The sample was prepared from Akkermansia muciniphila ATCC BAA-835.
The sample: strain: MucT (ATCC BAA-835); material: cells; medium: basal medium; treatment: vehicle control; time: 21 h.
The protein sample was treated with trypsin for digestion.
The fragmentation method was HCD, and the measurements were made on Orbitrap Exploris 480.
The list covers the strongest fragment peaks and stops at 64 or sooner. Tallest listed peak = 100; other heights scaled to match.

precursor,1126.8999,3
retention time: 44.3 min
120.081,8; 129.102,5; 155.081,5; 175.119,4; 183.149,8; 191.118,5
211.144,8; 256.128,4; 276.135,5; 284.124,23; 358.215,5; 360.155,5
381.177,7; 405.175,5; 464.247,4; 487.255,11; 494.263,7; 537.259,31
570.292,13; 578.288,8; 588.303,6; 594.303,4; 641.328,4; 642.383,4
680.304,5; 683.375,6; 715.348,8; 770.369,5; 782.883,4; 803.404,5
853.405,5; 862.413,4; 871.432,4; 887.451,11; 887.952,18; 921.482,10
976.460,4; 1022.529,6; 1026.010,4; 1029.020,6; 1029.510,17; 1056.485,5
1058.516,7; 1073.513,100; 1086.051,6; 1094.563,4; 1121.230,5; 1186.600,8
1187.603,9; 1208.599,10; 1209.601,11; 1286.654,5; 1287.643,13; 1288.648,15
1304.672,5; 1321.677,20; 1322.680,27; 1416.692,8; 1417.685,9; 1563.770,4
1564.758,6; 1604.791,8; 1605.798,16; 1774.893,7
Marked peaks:
| m/z | ion |
|---|---|
| 175.119 | y1 +R |
| 464.247 | y4 +TTS |
| 578.288 | y5 +N |
| 715.348 | y6 +H |
| 862.413 | y7 +F |
| 976.460 | y8 +N |
| 1073.513 | y9 +P |
| 537.259 | y9++ |
| 1186.600 | y10 +I |
| 1287.643 | y11 +T |
| 1416.692 | y12 +E |
| 1563.770 | y13 +F |
| 887.451 | y15++ +PL |
| 276.135 | b3 +AFG |
| 405.175 | b4 +E |
| 680.304 | b6 +FQ |
| 921.482 | b8 +KL |
| 1022.529 | b9 +T |
| 1208.599 | b11 +AD |
| 1321.677 | b12 +L |
| 1604.791 | b15 +PGE |
| 1056.485 | y9-NH3 |
| 191.118 | a2 |
| 155.081 | PG internal |
| 183.149 | LP-CO internal |
| 211.144 | LP internal |
| 284.124 | PGE internal |
| 358.215 | PLF internal |
| 381.177 | PGEP internal |
| 487.255 | EPLF internal |
| 494.263 | PGEPL internal |
| 588.303 | PLFET internal |
| 641.328 | PGEPLF internal |
| 120.081 | Imm-F |
| 887.952 | y15++ isotope |
| 1187.603 | y10 isotope |
| 1209.601 | b11 isotope |
| 1288.648 | y11 isotope |
| 1322.680 | b12 isotope |
| 1417.685 | y12 isotope |
| 1605.798 | b15 isotope |
Candidates:
1. AFGEFQKLTADLPGEPLFETIPNFHNTTSR picked at isotope +1 (good)
Mods: none
Explained intensity: 78%
Cleavages seen: 19 of 29
Stretches of unproven order: A1-G3, F5-Q6, K7-L8, A10-D11, P13-E15, P16-L17, T27-S29